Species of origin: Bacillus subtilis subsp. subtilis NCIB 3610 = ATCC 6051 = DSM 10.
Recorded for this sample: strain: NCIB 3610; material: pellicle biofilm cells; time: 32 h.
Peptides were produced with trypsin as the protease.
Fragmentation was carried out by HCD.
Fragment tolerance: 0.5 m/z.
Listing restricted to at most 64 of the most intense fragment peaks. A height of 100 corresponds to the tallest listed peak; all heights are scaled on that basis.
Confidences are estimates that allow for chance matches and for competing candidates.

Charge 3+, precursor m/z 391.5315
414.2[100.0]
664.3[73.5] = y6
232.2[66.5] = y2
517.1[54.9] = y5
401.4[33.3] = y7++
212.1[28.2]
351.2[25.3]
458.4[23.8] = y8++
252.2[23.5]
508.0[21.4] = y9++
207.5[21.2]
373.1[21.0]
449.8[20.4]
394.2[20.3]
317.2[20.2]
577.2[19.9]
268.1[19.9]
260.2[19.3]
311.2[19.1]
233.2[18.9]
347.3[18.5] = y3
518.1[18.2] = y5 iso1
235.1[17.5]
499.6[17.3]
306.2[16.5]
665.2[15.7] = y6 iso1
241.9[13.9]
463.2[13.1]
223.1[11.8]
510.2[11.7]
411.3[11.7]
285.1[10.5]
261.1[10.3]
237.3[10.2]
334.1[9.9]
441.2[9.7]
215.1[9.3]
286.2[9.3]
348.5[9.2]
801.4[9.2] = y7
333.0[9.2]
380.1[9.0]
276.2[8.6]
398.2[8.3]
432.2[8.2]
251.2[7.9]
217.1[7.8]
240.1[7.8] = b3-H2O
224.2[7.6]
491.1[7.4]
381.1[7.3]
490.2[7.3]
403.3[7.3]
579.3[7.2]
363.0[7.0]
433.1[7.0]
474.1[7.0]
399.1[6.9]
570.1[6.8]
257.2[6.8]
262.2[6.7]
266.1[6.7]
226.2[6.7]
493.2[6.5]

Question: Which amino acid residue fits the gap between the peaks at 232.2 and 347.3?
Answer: The gap is 115.1, which matches aspartate (D), residue mass 115.0.

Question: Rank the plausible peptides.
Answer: GTVNHFGLDGR
Estimated probability: 99%

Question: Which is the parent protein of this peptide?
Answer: 8-amino-7-oxononanoate synthase 1 (kbl, O31777), residues 220 to 230.

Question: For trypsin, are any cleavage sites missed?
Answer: No, none.

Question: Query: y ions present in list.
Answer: y2, y3, y5, y6, y7, y8 and y9.

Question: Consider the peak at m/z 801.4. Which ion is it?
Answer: m/z 801.4 = y7; the last 7 residues (HFGLDGR), charge 1+.